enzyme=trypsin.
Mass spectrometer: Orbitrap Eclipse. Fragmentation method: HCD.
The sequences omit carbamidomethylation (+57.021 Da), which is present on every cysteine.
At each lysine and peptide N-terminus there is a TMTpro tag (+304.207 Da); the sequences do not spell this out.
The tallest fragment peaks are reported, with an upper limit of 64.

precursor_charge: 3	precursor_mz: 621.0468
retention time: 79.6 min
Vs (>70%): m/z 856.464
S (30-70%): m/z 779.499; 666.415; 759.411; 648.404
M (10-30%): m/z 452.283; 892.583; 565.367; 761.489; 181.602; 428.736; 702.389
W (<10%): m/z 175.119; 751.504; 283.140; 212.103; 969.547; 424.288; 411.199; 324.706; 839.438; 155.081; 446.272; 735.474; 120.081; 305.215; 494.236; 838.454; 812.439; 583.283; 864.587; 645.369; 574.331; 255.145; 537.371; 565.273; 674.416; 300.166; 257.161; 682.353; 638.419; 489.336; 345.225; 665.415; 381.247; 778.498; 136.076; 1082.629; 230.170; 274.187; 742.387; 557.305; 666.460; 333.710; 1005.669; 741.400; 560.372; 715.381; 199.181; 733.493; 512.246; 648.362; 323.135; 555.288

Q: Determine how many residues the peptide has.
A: A total of 15 residues.

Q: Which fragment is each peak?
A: y1 175.119, y2 274.187, y3 345.225, y4 446.272, y5 574.331, y6 645.369, y7 702.389, y8 759.411, y9 856.464, y9++ 428.736, y10 969.547, y11 1082.629, b1 452.283, b2 565.367, b3 666.415, b4 779.499, b5 892.583, b6 1005.669, y2-NH3 257.161, y5-NH3 557.305, y8-H2O 741.400, y8-NH3 742.387, y9-H2O 838.454, y9-NH3 839.438, b3-H2O 648.404, b4-H2O 761.489, a1 424.288, a2 537.371, a3 638.419, a4 751.504, a5 864.587, internal-PG 155.081, internal-PGG 212.103, internal-PGGA 283.140, internal-LLPG 381.247, internal-PGGAQ 411.199, internal-PGGAQT 512.246, F immonium 120.081, cleaved tag 305.215

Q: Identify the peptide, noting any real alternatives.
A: {"FITLLLPGGAQTAVR": "99%"}

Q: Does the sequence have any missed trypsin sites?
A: There are none.

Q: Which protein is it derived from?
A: Transformation/transcription domain-associated protein (Trrap, Q80YV3), residues 311 to 325.